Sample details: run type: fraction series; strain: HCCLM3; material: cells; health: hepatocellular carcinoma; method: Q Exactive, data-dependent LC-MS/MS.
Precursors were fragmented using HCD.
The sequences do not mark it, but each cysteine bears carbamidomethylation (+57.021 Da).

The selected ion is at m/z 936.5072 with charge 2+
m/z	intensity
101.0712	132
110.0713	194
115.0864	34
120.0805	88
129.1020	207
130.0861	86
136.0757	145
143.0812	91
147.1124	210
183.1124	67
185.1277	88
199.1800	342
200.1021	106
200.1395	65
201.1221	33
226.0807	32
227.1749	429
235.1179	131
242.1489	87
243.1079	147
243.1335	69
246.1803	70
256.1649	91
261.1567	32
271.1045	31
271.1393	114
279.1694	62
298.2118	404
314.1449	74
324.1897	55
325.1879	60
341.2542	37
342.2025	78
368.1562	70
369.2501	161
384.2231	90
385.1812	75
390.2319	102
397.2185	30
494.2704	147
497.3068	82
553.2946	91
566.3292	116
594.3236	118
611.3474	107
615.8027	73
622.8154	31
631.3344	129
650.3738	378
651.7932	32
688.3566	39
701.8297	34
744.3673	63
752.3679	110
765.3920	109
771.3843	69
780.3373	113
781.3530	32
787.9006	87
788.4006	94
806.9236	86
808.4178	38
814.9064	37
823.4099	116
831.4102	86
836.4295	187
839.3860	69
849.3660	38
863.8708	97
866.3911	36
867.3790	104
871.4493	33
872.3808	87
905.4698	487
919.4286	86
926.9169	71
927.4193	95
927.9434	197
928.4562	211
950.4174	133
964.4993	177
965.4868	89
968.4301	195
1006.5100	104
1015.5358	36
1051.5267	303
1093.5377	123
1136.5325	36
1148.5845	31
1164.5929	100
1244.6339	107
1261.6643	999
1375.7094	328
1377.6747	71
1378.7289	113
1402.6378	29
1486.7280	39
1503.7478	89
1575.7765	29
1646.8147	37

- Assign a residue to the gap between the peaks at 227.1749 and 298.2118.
  The spacing of 71.0369 matches alanine (A), whose residue mass is 71.0371.

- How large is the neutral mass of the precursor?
  First m/z − 1.00728, then × 2: 1871.000 Da.

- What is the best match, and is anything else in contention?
  LLAAQNPLSQADRPHQL
Estimated confidence: 99%

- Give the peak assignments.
  397.2185 y3 | 494.2704 y4 | 650.3738 y5 | 765.3920 y6 | 836.4295 y7 | 964.4993 y8 | 1051.5267 y9 | 1164.5929 y10 | 1261.6643 y11 | 631.3344 y11 2+ | 1375.7094 y12 | 688.3566 y12 2+ | 1503.7478 y13 | 787.9006 y14 2+ | 823.4099 y15 2+ | 227.1749 b2 | 298.2118 b3 | 369.2501 b4 | 497.3068 b5 | 611.3474 b6 | 1378.7289 b13 | 806.9236 b15 2+ | 242.1489 y2-H2O | 243.1335 y2-NH3 | 1244.6339 y11-NH3 | 622.8154 y11-NH3 2+ | 1486.7280 y13-NH3 | 814.9064 y15-NH3 2+ | 871.4493 y16-NH3 2+ | 594.3236 b6-NH3 | 199.1800 a2 | 341.2542 a4 | 115.0864 int AA-CO | 143.0812 int AA | 183.1124 int LS-H2O | 185.1277 int LA | 200.1021 int AQ | 201.1221 int LS | 235.1179 int PH | 243.1079 int QN | 256.1649 int LAA | 271.1393 int AAQ | 314.1449 int AQN | 325.1879 int NPL | 384.2231 int LAAQ | 385.1812 int AAQN | 101.0712 imm. Q | 110.0713 imm. H | 788.4006 y14 2+ 13C

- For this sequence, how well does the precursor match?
  Theory gives m/z 936.5079; the error is then -0.8 ppm.